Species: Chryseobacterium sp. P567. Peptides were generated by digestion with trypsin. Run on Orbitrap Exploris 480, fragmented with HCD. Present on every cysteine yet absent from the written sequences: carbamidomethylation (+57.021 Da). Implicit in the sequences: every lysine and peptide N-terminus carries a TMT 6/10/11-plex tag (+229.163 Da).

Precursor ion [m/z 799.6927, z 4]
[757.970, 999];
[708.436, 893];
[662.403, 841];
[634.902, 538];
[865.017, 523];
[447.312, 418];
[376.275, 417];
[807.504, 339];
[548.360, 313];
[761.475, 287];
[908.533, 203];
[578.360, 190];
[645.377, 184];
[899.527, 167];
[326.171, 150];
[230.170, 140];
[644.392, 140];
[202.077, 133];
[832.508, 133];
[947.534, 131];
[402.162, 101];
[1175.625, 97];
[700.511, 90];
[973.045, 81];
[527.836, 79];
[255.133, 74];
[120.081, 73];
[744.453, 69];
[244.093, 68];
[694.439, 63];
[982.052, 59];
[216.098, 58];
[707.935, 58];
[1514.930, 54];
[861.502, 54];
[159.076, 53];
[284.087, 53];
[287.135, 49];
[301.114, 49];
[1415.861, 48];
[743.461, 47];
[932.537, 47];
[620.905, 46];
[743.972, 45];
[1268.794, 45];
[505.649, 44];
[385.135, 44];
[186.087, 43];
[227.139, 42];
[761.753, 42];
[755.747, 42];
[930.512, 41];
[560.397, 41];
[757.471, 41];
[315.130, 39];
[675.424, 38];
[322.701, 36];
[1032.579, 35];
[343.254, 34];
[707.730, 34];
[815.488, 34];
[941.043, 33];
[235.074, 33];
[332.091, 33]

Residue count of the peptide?
Peptide length = 23 residues.

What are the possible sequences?
IKPQETLFVVDSM(ox)TGQDAVNTAK - 99%

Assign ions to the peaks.
120.08 [Imm-F]; 159.08 [internal TG]; 186.09 [internal GQ]; 216.10 [internal NT]; 230.17 [tag ion]; 235.07 [internal SM(ox)]; 244.09 [internal QD]; 287.14 [internal TGQ]; 301.11 [internal GQD]; 315.13 [internal QDA]; 322.70 [y4-H2O^2]; 343.25 [b1]; 376.28 [y1]; 402.16 [internal TGQD]; 447.31 [y2]; 527.84 [b5^2]; 548.36 [y3]; 578.36 [b6^2]; 634.90 [b7^2]; 644.39 [y4-H2O]; 645.38 [y4-NH3]; 662.40 [y4]; 700.51 [b2]; 708.44 [b8^2]; 743.46 [y5-H2O]; 757.97 [b9^2]; 761.48 [y5]; 807.50 [b10^2]; 815.49 [y6-NH3]; 832.51 [y6]; 865.02 [b11^2]; 899.53 [b12-H2O^2]; 908.53 [b12^2]; 930.51 [y7-NH3]; 947.53 [y7]; 973.05 [b13-H2O^2]; 982.05 [b13^2]; 1032.58 [b14^2]; 1268.79 [b7]; 1415.86 [b8]; 1514.93 [b9]

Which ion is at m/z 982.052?
The peak at m/z 982.052 belongs to b13^2, i.e. the first 13 residues (IKPQETLFVVDSM), charge 2+.

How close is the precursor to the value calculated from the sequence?
By calculation the m/z is 799.6939, which means an error of -1.5 ppm.

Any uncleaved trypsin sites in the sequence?
Count: 0.